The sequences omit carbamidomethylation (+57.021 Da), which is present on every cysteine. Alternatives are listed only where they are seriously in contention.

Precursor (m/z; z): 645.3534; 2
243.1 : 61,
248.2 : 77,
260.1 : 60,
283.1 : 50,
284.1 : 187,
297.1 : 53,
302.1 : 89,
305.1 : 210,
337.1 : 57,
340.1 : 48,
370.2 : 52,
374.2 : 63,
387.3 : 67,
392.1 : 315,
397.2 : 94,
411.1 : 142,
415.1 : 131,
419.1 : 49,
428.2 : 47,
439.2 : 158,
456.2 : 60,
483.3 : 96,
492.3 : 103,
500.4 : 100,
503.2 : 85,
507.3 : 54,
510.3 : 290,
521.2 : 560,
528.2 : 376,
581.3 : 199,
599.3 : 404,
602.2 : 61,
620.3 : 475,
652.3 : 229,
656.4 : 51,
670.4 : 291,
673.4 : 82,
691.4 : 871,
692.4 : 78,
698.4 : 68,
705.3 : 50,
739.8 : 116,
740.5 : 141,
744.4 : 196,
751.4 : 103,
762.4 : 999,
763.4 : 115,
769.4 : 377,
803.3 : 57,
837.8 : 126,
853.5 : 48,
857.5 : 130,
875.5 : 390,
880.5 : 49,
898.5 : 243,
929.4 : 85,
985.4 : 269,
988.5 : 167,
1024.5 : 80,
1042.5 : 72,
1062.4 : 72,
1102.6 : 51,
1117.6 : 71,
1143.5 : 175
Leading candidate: ATELLAAVESGTK (99%)
Precursor mass error: +3.7 ppm; Backbone bonds with an ion: 11 of 12; Order not fixed by the main ion series: A1-T2
Fragment assignments: 248.2: y2+, 284.1: b3-H2O+, 302.1: b3+, 305.1: y3+, 337.1: y7-H2O++, 374.2: y4-H2O+, 387.3: a4+, 392.1: y4+, 397.2: b4-H2O+, 415.1: b4+, 500.4: a5+, 503.2: y5-H2O+, 510.3: b5-H2O+, 521.2: y5+, 528.2: b5+, 581.3: b6-H2O+, 599.3: b6+, 602.2: y6-H2O+, 620.3: y6+, 652.3: b7-H2O+, 670.4: b7+, 673.4: y7-H2O+, 691.4: y7+, 692.4: y7+ isotope, 744.4: y8-H2O+, 751.4: b8-H2O+, 762.4: y8+, 763.4: y8+ isotope, 769.4: b8+, 857.5: y9-H2O+, 875.5: y9+, 880.5: b9-H2O+, 898.5: b9+, 985.4: b10+, 988.5: y10+, 1024.5: b11-H2O+, 1042.5: b11+, 1117.6: y11+, 1143.5: b12+

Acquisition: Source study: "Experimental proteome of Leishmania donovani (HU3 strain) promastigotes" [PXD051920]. organism=Leishmania donovani. Deep proteome profiling of Leishmania donovani HU3 promastigotes used for proteogenomic re-annotation of the genome, including new protein-coding genes, N-terminal extensions and post-translational modifications. A single cultured sample was digested by different procedures (S-Trap or in-gel, trypsin or chymotrypsin) and analysed by LC-MS/MS; there are no experimental groups. Experimental condition: strain: HU3; material: promastigote cells; time: mid-logarithmic growth phase; medium: RPMI with 10% fetal bovine serum and hemin. Peptides were generated by digestion with trypsin. Instrument used: LTQ Orbitrap Velos. Fragment masses are of low resolution, good to about 0.5 m/z.